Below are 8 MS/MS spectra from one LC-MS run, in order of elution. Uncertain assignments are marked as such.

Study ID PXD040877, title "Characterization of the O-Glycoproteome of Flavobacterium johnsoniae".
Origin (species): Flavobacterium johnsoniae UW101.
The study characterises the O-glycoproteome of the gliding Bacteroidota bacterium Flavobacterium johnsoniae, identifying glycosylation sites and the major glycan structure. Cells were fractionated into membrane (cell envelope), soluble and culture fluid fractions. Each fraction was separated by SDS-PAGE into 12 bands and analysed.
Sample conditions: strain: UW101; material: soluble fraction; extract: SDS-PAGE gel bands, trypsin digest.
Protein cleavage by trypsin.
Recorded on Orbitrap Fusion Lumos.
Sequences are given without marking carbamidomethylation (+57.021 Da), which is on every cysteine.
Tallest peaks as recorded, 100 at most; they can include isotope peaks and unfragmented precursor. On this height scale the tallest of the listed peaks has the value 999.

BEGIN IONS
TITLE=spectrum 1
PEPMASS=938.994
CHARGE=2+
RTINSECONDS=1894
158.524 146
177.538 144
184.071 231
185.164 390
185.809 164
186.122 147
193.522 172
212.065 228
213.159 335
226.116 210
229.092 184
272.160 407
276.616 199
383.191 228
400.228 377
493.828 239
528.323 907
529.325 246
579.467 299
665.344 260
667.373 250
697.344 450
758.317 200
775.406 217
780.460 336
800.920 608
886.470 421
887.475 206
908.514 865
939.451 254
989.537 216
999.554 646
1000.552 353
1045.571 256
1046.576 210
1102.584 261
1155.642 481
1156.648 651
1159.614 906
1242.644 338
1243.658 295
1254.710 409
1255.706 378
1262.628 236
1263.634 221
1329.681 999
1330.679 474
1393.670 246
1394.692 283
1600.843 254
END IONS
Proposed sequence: VITGLSM[+15.9949]GGHGALYLSTR[+28.0313]
Certainty: 0.40
Marked peaks: a2 185.164; y1-NH3 186.122; b2 213.159; int(ITG) 272.160; y13-CH4SO^2 665.344; y5 667.373; y13^2 697.344; b8 775.406; y6 780.460; y8 908.514; y9 1045.571; y9 isotope 1046.576; y10 1102.584; y11 1159.614; y12-CH4SO 1242.644; y12-CH4SO isotope 1243.658; y13-CH4SO 1329.681; y13-CH4SO isotope 1330.679; y13 1393.670; y16-CH4SO 1600.843

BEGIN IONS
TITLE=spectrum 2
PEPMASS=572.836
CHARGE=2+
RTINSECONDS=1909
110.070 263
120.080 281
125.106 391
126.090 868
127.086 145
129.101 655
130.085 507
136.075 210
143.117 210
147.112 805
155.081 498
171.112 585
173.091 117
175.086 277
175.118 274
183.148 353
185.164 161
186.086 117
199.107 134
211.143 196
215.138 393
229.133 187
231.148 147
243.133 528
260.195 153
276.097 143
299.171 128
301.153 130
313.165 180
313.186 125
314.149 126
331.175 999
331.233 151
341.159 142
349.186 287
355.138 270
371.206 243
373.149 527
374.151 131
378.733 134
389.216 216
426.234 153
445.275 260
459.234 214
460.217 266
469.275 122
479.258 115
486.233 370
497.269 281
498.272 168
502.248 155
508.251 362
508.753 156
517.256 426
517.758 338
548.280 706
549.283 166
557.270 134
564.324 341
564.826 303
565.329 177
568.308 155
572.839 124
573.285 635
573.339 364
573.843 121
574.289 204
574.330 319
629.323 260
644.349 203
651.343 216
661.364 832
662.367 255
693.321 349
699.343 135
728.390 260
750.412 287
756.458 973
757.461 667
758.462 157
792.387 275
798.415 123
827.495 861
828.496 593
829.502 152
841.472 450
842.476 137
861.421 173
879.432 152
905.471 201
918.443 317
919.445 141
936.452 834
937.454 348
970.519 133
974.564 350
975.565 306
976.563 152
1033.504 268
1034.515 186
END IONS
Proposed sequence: [+42.0106]-KFAPTINALK
Certainty: 0.90
Marked peaks: F immonium 120.080; y1-H2O 129.101; y1-NH3 130.085; a1 143.117; y1 147.112; b1 171.112; y2 260.195; int(INA) 299.171; b2-NH3 301.153; y3 331.233; b3-H2O 371.206; y7^2 378.733; b3 389.216; int(PTIN) 426.234; y4 445.275; int(PTINA) 497.269; int(PTINA) isotope 498.272; p-NH3^2 564.324; p-NH3^2 isotope 564.826; p-NH3^2 2nd isotope 565.329; p^2 572.839; y7 756.458; y7 isotope 757.461; y7 2nd isotope 758.462; y8 827.495; y8 isotope 828.496; y8 2nd isotope 829.502; y9 974.564; y9 isotope 975.565; y9 2nd isotope 976.563

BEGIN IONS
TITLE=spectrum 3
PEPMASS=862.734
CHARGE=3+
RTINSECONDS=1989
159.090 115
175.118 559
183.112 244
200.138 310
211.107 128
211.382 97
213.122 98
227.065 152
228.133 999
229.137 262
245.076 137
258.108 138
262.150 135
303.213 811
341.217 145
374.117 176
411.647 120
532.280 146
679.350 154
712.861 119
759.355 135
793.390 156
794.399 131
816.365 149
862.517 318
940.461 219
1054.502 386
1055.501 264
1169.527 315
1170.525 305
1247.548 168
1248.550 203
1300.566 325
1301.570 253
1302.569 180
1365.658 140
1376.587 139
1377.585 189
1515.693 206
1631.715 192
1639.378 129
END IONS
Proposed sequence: LNIQDEELN[+0.9840]SKMDNFNFNDKR with an M+1 precursor
Certainty: 0.55
Not ruled out: LNIQDEELNSKMDNFNFNDKR with an M+2 precursor [0.25]; LNIQ[+0.9840]DEELNSKMDNFNFNDKR with an M+1 precursor [0.10]
The extra dalton could be deamidation or an isotope peak.
Marked peaks (best match): y1 175.118; a2 200.138; b2-NH3 211.107; int(DE-H2O) 227.065; b2 228.133; b2 isotope 229.137; int(DE) 245.076; y2 303.213; b3 341.217; int(DEE) 374.117; y4 532.280; y5 679.350; y6 793.390; y6 isotope 794.399; y7 940.461; y8 1054.502; y8 isotope 1055.501; y9 1169.527; y9 isotope 1170.525; y10 1300.566; y10 isotope 1301.570; y10 2nd isotope 1302.569; y12 1515.693

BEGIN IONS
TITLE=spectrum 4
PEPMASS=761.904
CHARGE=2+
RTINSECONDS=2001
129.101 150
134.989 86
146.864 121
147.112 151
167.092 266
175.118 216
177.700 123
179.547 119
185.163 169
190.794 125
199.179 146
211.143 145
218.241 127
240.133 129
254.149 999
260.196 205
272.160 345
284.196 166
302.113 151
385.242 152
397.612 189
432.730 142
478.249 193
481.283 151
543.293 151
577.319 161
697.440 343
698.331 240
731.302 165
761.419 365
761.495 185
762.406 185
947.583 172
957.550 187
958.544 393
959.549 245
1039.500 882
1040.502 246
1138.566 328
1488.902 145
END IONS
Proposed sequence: GTILVGGNIGYTSE[+14.0157]K
Certainty: 0.40
Marked peaks: y1-H2O 129.101; y1 147.112; b3-H2O 254.149; b3 272.160; b4 385.242; y4 478.249; y6 698.331; y10 1039.500; y10 isotope 1040.502; y11 1138.566

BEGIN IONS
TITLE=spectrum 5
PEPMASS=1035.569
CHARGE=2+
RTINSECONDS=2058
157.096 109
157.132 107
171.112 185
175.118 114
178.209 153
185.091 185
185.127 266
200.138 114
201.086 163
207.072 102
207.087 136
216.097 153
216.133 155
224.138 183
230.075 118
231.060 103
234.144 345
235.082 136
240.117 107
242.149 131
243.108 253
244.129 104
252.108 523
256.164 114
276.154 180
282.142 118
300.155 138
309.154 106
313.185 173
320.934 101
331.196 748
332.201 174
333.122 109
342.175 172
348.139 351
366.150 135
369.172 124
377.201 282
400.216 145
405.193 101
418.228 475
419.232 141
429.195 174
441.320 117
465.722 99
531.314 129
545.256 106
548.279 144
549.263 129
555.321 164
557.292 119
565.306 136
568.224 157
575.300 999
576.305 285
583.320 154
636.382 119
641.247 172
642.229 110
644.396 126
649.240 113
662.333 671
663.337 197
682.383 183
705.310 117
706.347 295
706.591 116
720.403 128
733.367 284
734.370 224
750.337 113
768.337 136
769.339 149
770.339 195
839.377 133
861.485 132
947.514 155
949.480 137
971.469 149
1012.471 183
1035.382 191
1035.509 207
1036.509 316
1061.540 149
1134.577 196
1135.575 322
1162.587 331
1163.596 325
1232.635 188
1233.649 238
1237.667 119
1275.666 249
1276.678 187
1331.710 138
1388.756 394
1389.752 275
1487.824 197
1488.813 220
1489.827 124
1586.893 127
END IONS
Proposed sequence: [+42.0106]-AKGGQVVLLTNTLASPTTEK
Certainty: 0.50
Not ruled out: AK[+42.0106]GGQVVLLTNTLASPTTEK [0.35]
Too few site-determining ions to place the modification firmly.
Marked peaks (best match): b2-H2O 224.138; b2 242.149; int(GGQ) 243.108; y2 276.154; b3-NH3 282.142; int(PTT) 300.155; int(GGQV) 342.175; y3 377.201; int(NTLA) 400.216; int(PTTE) 429.195; a6 555.321; y5-H2O 557.292; b6-H2O 565.306; y5 575.300; y5 isotope 576.305; b6 583.320; y6 662.333; y6 isotope 663.337; b7 682.383; y7 733.367; y7 isotope 734.370; y10 1061.540; y11 1162.587; y11 isotope 1163.596; y12 1275.666; y12 isotope 1276.678; y13 1388.756; y13 isotope 1389.752; y14 1487.824; y15 1586.893

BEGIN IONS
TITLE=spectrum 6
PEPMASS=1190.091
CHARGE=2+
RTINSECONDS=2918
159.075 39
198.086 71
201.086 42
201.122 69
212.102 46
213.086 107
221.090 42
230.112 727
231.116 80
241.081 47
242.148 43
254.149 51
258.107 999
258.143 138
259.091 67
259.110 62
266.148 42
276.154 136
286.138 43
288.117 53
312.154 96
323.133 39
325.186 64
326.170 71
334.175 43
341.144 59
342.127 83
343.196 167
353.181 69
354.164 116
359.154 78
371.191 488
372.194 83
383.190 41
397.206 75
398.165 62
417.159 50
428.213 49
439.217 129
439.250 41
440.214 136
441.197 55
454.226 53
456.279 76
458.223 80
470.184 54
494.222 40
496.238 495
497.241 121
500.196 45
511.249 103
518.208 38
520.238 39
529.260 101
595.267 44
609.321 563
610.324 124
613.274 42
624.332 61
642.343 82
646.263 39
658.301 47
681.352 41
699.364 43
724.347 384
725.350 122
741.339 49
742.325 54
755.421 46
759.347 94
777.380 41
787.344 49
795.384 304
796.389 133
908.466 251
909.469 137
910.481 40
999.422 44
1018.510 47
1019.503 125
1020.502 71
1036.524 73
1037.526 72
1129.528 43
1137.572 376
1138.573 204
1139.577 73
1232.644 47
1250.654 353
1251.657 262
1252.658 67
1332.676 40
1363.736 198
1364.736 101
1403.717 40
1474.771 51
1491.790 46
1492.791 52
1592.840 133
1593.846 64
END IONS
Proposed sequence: NE[+14.0157]LSAEETQILTQLADLGYEK
Certainty: 0.90
Marked peaks: int(SA) 159.075; int(AE) 201.086; int(LS) 201.122; int(GY) 221.090; a2 230.112; a2 isotope 231.116; b2-NH3 241.081; int(QI) 242.148; b2 258.107; y2-H2O 258.143; int(EE) 259.091; b2 isotope 259.110; y2 276.154; int(DLG) 286.138; int(SAE) 288.117; int(LGY) 334.175; int(ETQ-H2O) 341.144; a3 343.196; b3-H2O 353.181; b3-NH3 354.164; int(ETQ) 359.154; b3 371.191; b3 isotope 372.194; int(SAEE) 417.159; int(QLAD) 428.213; y3 439.217; b4-H2O 440.214; b4-NH3 441.197; int(TQIL) 456.279; b4 458.223; y4 496.238; y4 isotope 497.241; b5-H2O 511.249; b5 529.260; y5 609.321; y5 isotope 610.324; b6 658.301; y6 724.347; y6 isotope 725.350; a7 759.347; y7-H2O 777.380; b7 787.344; y7 795.384; y7 isotope 796.389; y8 908.466; y8 isotope 909.469; b9-NH3 999.422; y9-H2O 1018.510; y9-NH3 1019.503; y9-NH3 isotope 1020.502; y9 1036.524; y9 isotope 1037.526; b10 1129.528; y10 1137.572; y10 isotope 1138.573; y10 2nd isotope 1139.577; y11-H2O 1232.644; y11 1250.654; y11 isotope 1251.657; y11 2nd isotope 1252.658; y12 1363.736; y12 isotope 1364.736; y13-NH3 1474.771; y13 1491.790; y13 isotope 1492.791; y14 1592.840; y14 isotope 1593.846

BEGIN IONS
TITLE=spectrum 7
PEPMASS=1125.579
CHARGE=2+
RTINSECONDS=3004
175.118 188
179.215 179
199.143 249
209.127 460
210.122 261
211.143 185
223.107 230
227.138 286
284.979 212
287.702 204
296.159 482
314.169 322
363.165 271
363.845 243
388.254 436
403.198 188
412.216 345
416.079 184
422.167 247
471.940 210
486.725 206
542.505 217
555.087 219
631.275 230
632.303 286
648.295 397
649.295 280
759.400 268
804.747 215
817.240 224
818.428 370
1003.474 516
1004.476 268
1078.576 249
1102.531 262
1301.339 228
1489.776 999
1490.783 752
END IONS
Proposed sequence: [+42.0106]-LASYNGIPVSQFLSEDVLQK
Certainty: 0.35
Marked peaks: a2 199.143; b2-H2O 209.127; int(IP) 211.143; b2 227.138; b3-H2O 296.159; b3 314.169; int(SQF) 363.165; y3 388.254; int(PVSQ) 412.216; int(SYNG) 422.167; b6-NH3 631.275; b6 648.295; b6 isotope 649.295; y7 818.428; y9 1078.576; y13 1489.776; y13 isotope 1490.783

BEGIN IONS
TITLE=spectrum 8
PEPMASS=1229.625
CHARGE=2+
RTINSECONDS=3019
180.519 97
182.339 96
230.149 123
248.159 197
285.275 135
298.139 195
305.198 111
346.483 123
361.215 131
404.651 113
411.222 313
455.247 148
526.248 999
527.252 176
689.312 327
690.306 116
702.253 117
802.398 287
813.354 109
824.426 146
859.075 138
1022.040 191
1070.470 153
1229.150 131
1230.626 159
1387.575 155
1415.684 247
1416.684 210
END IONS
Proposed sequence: LN[-17.0265]SIDYLLKPIDEDDLEAAVTK
Certainty: 0.40
Marked peaks: y2-H2O 230.149; y2 248.159; b3 298.139; b4 411.222; b5 526.248; b5 isotope 527.252; b6 689.312; b7 802.398; y13 1415.684; y13 isotope 1416.684